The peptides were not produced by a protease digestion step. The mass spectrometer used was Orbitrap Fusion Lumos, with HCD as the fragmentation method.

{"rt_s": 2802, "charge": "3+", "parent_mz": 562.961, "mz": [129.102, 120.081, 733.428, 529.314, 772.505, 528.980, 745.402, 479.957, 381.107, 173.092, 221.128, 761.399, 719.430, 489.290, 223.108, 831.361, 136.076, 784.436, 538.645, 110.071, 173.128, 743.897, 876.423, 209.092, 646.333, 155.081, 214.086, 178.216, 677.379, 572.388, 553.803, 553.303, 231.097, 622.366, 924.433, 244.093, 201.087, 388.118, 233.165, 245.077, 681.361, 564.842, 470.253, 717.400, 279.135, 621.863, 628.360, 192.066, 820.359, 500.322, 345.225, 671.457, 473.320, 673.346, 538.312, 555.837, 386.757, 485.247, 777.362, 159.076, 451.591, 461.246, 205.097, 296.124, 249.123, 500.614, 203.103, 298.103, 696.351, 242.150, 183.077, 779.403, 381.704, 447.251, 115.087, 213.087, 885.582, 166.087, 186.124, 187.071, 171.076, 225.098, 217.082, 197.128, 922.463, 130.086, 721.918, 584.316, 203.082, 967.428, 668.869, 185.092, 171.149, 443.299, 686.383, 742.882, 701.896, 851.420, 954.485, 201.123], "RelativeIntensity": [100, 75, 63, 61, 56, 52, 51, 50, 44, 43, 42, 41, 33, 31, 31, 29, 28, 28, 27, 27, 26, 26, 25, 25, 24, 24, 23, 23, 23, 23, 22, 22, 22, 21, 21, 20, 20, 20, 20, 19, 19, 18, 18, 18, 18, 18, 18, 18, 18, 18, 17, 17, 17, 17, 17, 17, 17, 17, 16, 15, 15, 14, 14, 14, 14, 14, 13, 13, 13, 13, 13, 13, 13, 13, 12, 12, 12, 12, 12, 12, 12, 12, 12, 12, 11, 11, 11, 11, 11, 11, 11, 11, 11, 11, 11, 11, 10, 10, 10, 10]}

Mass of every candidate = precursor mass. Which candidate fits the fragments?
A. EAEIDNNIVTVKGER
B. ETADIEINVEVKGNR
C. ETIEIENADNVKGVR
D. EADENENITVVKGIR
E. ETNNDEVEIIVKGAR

Candidate D. Matched b and y fragment ions: 3 for A, 2 for B, 2 for C, 14 for D and 2 for E.

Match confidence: secure
Ions assigned: y7 (772.505), a2 (173.092), y13^2 (743.897), y12-H2O^2 (677.379), y5 (572.388), y11^2 13C (622.366), b2 (201.087), y10^2 (564.842), y11^2 (621.863), y9^2 (500.322), y3 (345.225), y6 (671.457), y4 (473.320), y10-H2O^2 (555.837), y7^2 (386.757), b3-H2O (298.103), b2-H2O (183.077), y8 (885.582), y8^2 (443.299), y12^2 (686.383)